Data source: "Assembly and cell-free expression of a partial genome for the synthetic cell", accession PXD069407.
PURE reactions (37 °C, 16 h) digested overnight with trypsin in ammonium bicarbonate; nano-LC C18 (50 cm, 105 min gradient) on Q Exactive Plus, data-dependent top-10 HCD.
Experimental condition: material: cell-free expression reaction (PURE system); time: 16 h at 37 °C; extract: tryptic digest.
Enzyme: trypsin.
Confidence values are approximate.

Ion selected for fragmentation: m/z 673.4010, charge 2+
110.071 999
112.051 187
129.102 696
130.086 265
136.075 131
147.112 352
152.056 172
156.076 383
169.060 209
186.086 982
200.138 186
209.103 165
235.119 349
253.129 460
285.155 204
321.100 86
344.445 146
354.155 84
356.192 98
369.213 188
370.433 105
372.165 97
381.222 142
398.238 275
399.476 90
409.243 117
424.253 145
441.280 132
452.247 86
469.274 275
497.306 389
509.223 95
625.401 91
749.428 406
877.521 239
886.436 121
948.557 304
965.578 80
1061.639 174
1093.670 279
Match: GQVLAKPGTIKPH
Match probability: 99%
Alternative assignments: none found
Modifications: none; Error: -0.2 ppm; Matched intensity: 68%; Bonds covered: 8 of 12; Observed mass: 1344.787 Da; Order not fixed by the main ion series: G1-Q2, P7-I10
Marked peaks: imm H (110.071) | b2 (186.086) | y2 (253.129) | y7 (749.428) | int PGTIK (497.306) | y1 (156.076) | y2-H2O (235.119) | y9 (948.557) | b11 (1093.670) | b5 (469.274) | b4 (398.238) | y8 (877.521) | b2-NH3 (169.060) | b3 (285.155) | int PGTI (369.213) | int AK (200.138) | y10 (1061.639) | y3 (381.222) | a5 (441.280) | b5-NH3 (452.247) | b10 (965.578)